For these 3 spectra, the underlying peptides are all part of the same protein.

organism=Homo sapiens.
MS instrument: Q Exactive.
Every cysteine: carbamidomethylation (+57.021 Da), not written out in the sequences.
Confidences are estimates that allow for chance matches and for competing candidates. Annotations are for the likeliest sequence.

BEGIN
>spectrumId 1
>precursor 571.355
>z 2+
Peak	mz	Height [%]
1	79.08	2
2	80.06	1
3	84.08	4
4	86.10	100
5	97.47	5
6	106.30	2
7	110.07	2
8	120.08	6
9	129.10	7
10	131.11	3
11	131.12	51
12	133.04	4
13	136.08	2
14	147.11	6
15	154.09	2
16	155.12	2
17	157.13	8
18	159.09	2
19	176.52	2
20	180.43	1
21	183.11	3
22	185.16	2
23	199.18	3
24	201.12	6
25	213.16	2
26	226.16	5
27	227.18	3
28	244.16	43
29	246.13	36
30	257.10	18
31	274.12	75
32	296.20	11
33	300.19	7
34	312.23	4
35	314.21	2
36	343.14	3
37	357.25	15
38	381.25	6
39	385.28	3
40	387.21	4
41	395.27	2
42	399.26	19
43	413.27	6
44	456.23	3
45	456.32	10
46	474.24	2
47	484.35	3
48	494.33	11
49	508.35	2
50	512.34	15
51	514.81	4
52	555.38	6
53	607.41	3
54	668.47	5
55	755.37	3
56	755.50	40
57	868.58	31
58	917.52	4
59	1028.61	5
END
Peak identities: y(1) 147.11 | y(2) 244.16 | y(3) 357.25 | y(4) 456.32 | y(5) 555.38 | y(6) 668.47 | y(7) 755.50 | y(8) 868.58 | y(9) 1028.61 | y(9)^2 514.81 | b(2) 274.12 | b(3) 387.21 | b(4) 474.24 | y(1)-H2O 129.10 | y(2)-H2O 226.16 | b(4)-H2O 456.23 | a(2) 246.13 | internal IS-H2O 183.11 | internal IV-CO 185.16 | internal IS 201.12 | internal IV 213.16 | internal ISI-H2O 296.20 | internal SIV 300.19 | internal IVV 312.23 | internal ISI 314.21 | internal SIVV 399.26 | internal ISIV 413.27 | K-NH3 immonium 84.08 | L/I immonium 86.10 | C(cam) immonium 133.04
Sequence: LCISIVVLPK (secure)

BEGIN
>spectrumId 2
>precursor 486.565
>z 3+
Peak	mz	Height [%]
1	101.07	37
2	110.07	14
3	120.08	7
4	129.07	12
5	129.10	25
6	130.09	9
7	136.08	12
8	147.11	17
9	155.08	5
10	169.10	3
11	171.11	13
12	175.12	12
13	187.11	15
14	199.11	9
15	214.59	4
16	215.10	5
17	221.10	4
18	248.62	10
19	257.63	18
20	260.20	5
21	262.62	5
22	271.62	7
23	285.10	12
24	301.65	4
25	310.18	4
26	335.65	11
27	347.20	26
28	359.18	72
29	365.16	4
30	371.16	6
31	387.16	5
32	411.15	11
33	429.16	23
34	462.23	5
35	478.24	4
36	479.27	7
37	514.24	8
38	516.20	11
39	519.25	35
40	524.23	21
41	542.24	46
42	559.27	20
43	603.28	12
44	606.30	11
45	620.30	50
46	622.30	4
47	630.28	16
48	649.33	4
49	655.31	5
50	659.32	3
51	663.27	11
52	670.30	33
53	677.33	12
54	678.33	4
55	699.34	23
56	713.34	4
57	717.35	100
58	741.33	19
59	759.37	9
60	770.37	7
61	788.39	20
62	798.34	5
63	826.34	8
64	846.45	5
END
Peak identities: y(1) 175.12 | y(3) 347.20 | y(4) 462.23 | y(5) 519.25 | y(6) 620.30 | y(7) 717.35 | y(7)^2 359.18 | y(8) 788.39 | b(2) 285.10 | b(4) 429.16 | b(5) 542.24 | b(5)^2 271.62 | b(6) 670.30 | b(6)^2 335.65 | b(7) 741.33 | y(6)-H2O^2 301.65 | y(7)-H2O 699.34 | y(8)-H2O 770.37 | b(2)-CH4SO 221.10 | b(4)-CH4SO 365.16 | b(4)-H2O 411.15 | b(5)-CH4SO 478.24 | b(5)-H2O 524.23 | b(5)-H2O^2 262.62 | b(6)-CH4SO 606.30 | b(7)-CH4SO 677.33 | a(5) 514.24 | a(7) 713.34 | internal AP 169.10 | internal PT-CO 171.11 | internal PT 199.11 | internal PTGD 371.16 | Q immonium 101.07 | H immonium 110.07 | b(7)-CH4SO M+1 678.33
Sequence: HM[Oxidation]GSIQAPTGDTAR (secure)

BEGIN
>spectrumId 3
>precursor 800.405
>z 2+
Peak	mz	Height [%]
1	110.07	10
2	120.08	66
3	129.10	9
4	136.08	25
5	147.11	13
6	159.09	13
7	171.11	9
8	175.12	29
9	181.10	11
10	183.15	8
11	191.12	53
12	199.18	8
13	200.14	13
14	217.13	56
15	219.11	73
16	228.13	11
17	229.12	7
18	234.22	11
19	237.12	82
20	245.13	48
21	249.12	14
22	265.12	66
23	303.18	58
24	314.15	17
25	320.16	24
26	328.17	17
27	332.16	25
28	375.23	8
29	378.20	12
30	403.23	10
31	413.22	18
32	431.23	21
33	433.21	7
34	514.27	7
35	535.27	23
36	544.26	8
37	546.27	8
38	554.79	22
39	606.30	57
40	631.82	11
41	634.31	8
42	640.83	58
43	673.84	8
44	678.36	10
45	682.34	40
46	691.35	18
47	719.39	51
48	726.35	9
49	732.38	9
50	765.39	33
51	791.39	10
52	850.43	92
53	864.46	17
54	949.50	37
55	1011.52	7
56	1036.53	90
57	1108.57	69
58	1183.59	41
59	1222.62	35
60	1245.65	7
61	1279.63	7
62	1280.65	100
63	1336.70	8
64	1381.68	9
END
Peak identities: y(1) 175.12 | y(3) 375.23 | y(4) 535.27 | y(5) 606.30 | y(6) 719.39 | y(7) 850.43 | y(8) 949.50 | y(9) 1036.53 | y(10) 1183.59 | y(11) 1280.65 | y(11)^2 640.83 | y(12) 1381.68 | y(12)^2 691.35 | b(2) 219.11 | b(3) 320.16 | y(11)-H2O^2 631.82 | y(12)-H2O^2 682.34 | b(5)-H2O 546.27 | a(2) 191.12 | precursor-H2O^2 791.39 | internal PF-CO 217.13 | internal PF 245.13 | internal FT 249.12 | internal PFS-H2O 314.15 | internal PFS 332.16 | internal PFSV 431.23 | internal TPFS 433.21 | F immonium 120.08
Sequence: AFTPFSVMIACSIR (secure)

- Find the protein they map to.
  HEAT repeat-containing protein 6 (HEATR6, Q6AI08).

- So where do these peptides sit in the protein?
  AFTPFSVMIACSIR (504-517), LCISIVVLPK (656-665), HMGSIQAPTGDTAR (1138-1151).

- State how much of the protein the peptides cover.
  Sequence coverage: 38/1181 residues, 3%.